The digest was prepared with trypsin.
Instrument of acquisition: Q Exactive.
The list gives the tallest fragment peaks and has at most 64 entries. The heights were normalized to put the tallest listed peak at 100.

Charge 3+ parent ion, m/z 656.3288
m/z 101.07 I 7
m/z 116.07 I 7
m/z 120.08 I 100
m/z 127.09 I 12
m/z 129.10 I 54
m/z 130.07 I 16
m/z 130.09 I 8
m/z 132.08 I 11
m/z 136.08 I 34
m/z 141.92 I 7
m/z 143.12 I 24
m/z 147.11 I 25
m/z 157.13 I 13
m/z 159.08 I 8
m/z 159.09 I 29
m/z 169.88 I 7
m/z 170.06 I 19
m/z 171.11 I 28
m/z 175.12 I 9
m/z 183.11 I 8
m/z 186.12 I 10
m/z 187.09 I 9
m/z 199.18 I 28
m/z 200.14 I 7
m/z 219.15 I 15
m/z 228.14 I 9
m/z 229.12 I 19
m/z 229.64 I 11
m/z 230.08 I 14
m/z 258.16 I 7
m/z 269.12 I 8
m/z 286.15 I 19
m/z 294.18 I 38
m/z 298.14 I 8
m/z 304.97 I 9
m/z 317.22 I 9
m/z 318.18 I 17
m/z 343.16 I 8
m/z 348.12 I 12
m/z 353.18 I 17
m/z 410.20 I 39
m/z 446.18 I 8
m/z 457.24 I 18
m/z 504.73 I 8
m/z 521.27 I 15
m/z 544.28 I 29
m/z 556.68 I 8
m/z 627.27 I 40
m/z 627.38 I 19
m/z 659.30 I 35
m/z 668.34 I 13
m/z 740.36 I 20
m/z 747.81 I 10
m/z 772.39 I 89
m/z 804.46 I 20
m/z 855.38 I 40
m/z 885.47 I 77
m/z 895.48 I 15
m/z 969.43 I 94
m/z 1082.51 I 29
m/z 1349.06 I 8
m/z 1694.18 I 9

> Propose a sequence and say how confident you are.
  DREPELDNLLLDSYFK - firm, 99%

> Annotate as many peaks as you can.
* 120.08 = immonium F
* 969.43 = b8
* 772.39 = y6
* 885.47 = y7
* 129.10 = y1-H2O
* 855.38 = b7
* 627.27 = b5
* 294.18 = y2
* 659.30 = y5
* 136.08 = immonium Y
* 544.28 = y4
* 1082.51 = b9
* 147.11 = y1
* 740.36 = b6
* 229.12 = internal LD
* 457.24 = y3
* 230.08 = internal DN
* 228.14 = internal NL
* 343.16 = internal LDN
* 130.09 = y1-NH3
* 200.14 = internal NL-CO